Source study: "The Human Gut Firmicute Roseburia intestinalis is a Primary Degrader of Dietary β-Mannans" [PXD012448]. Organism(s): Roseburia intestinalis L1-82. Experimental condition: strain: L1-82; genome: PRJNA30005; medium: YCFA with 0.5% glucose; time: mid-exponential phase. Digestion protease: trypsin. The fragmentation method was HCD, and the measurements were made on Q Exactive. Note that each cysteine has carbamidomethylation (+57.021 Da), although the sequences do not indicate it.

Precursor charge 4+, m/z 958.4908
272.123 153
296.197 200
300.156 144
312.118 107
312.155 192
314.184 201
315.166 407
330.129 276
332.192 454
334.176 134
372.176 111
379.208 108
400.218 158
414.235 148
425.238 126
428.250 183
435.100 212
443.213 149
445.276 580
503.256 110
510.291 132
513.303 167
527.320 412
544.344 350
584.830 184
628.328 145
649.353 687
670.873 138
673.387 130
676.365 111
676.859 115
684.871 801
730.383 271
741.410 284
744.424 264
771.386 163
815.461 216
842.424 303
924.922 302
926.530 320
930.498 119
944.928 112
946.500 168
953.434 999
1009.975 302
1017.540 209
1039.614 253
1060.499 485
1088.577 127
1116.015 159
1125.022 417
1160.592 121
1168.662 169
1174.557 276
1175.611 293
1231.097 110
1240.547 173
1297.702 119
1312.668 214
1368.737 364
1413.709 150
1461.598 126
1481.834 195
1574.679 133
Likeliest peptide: LSLNVKN(deam)GVIEEALVETIGCSGMTHSAAMAAEVLQGK via the M+2 peak [probable]
Calculated mass: 3827.9107 Da
Intensity explained: 80%
Protein: NIF system FeS cluster assembly NifU N-terminal domain-containing protein (RIL182_01791, C7GFG2)
Residues: 58-94
Protein's organism: Roseburia intestinalis
Observed mass: 3829.934 Da (M+2 peak)
Order not fixed by the main ion series: L1-N4, K6-G8, C20-M23, Q35-K37
Fragment assignments:
- y3, 332.192
- y4, 445.276
- y5, 544.344
- y6, 673.387
- y7, 744.424
- y8, 815.461
- y9, 946.500
- y10, 1017.540
- y11, 1088.577
- y12, 1175.611
- y13, 1312.668
- y14, 1413.709
- y18(2+), 924.922
- y19(2+), 953.434
- y20(2+), 1009.975
- y21(2+), 1060.499
- y22(2+), 1125.022
- y23(2+), 1174.557
- y24(2+), 1231.097
- b4, 428.250
- b5, 527.320
- b8(2+), 414.235
- b9, 926.530
- b10, 1039.614
- b11, 1168.662
- b11(2+), 584.830
- b12, 1297.702
- b12(2+), 649.353
- b13, 1368.737
- b13(2+), 684.871
- b14(2+), 741.410
- y3-H2O, 314.184
- y3-NH3, 315.166
- y19-NH3(2+), 944.928
- y22-H2O(2+), 1116.015
- b3-H2O, 296.197
- b5-NH3, 510.291
- int(N(deam)GV), 272.123
- int(AEV), 300.156
- int(EEA-H2O), 312.118
- int(EEA), 330.129
- int(IEE), 372.176
- int(VKN(deam)G), 400.218
- int(IEEA), 443.213